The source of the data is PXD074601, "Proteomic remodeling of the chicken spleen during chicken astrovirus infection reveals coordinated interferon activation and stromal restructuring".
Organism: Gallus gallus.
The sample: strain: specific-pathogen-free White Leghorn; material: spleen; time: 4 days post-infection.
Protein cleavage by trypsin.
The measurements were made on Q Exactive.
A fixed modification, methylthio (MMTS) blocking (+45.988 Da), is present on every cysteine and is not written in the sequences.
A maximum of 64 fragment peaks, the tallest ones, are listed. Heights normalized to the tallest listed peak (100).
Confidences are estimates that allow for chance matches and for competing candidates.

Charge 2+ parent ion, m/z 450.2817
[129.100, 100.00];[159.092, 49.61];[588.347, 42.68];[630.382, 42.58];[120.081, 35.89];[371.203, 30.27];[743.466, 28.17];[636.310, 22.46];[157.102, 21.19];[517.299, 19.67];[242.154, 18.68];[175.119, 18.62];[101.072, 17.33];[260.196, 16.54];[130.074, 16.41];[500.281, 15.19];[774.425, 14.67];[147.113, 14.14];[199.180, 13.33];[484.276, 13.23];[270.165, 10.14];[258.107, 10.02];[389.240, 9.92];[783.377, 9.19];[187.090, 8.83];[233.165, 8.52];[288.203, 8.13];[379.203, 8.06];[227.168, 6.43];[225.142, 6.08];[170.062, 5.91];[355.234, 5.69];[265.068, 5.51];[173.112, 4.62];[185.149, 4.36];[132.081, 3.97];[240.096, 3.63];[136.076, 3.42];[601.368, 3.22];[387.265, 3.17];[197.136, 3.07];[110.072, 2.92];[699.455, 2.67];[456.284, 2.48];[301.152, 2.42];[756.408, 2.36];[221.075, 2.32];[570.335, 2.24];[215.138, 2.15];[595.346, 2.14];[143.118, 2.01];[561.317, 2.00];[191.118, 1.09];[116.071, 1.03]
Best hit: GVILQELK (very high, 99%)
Formula: C41H74N10O12 | Monoisotopic mass: 898.5488 Da | Precursor error: +0.1 ppm | Bonds covered: 6 of 7
Peak labels: a2 at 129.100, y5 at 630.382, y6 at 743.466, y4 at 517.299, imm(Q) at 101.072, y2 at 260.196, y1 at 147.113, int(ILQE) at 484.276, y3 at 389.240, int(ILQ) at 355.234